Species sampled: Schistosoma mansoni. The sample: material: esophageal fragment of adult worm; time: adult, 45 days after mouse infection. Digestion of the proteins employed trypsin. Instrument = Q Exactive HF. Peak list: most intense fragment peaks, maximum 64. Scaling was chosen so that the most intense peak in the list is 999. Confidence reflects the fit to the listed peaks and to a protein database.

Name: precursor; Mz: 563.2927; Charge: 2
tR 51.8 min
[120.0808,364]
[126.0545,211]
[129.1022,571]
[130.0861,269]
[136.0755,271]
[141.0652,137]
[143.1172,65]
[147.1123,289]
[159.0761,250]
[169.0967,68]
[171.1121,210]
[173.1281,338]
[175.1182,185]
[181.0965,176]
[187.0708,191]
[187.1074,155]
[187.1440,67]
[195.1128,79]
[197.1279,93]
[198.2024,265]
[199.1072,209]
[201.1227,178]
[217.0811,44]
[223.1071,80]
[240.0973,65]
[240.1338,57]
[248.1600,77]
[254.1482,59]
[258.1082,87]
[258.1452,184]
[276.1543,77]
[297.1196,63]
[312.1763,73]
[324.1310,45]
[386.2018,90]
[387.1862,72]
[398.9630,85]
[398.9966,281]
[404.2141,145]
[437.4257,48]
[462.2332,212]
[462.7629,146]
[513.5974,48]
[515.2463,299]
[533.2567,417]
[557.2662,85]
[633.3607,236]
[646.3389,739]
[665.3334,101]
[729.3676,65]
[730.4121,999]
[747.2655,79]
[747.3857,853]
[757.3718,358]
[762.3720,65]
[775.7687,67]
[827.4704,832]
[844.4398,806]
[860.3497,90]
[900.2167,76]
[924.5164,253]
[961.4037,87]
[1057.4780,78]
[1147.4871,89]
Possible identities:
1. (pyro)-QGLPTIEQEK | confident
PTMs: cyclisation to pyroglutamate on the N-terminus | Elemental formula: C49H80N12O18 | Monoisotopic mass: 1124.5714 Da | Precursor mass error: -0.4 ppm | Share of listed intensity explained: 39% | Cleavages seen: 7 of 9 | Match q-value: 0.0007 | Protein: Nuclear movement protein related (A0A3Q0KLF0) | Position in protein: 273-282 | Taxon: Schistosoma mansoni | Measured neutral mass: 1124.571 Da
Identified fragments: 129.1022 = y1-H2O, 130.0861 = y1-NH3, 141.0652 = a2, 147.1123 = y1, 254.1482 = a3, 258.1452 = y2-H2O, 276.1543 = y2, 386.2018 = y3-H2O, 387.1862 = y3-NH3, 404.2141 = y3, 462.2332 = b5-H2O, 515.2463 = y4-H2O, 533.2567 = y4, 646.3389 = y5, 747.3857 = y6, 844.4398 = y7